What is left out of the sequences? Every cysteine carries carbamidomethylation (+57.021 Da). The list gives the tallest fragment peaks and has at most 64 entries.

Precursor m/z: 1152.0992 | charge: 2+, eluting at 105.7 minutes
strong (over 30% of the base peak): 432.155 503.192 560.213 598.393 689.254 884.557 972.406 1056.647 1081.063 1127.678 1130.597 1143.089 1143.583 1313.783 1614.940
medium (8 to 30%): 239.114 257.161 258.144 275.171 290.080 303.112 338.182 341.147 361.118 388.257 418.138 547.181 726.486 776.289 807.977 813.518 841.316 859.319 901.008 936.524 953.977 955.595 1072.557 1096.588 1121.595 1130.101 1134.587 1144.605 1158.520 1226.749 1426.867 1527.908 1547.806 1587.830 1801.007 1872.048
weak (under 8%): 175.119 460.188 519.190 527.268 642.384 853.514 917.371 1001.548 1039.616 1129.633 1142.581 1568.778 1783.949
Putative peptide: (carb)-VCEAGESTLSVATAASKPLIQK, probability 0.90
Backbone bonds with an ion: 19 of 21; Protein's organism: Nematostella vectensis; Measured neutral mass: 2302.184 Da; Residues the ladder does not order: P18-L19, Q21-K22
Ion assignments: {"598.393": "y5+", "1127.678": "y11+", "1313.783": "y13+", "503.192": "b4+", "1143.583": "precursor-NH3++", "689.254": "b6+", "432.155": "b3+", "1081.063": "y21++", "1056.647": "y10+", "972.406": "b9-H2O+", "884.557": "y8+", "1143.089": "precursor-H2O++", "560.213": "b5+", "1614.940": "y16+", "1426.867": "y14+", "361.118": "int(CEA)", "1226.749": "y12+", "813.518": "y7+", "955.595": "y9+", "1801.007": "y18+", "1527.908": "y15+", "303.112": "b2+", "290.080": "int(CE)", "258.144": "y2-NH3+", "275.171": "y2+", "726.486": "y6+", "901.008": "y18++", "859.319": "b8-H2O+", "936.524": "y19++", "776.289": "b7+", "388.257": "y3+", "807.977": "y16++", "418.138": "int(CEAG)", "257.161": "y2-H2O+", "1872.048": "y19+", "1158.520": "b11-H2O+", "1072.557": "y21-NH3++", "1039.616": "y10-NH3+"}

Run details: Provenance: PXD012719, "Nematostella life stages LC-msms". The biological material was derived from Nematostella vectensis. Digestion of the proteins employed trypsin. Acquired on Q Exactive with HCD.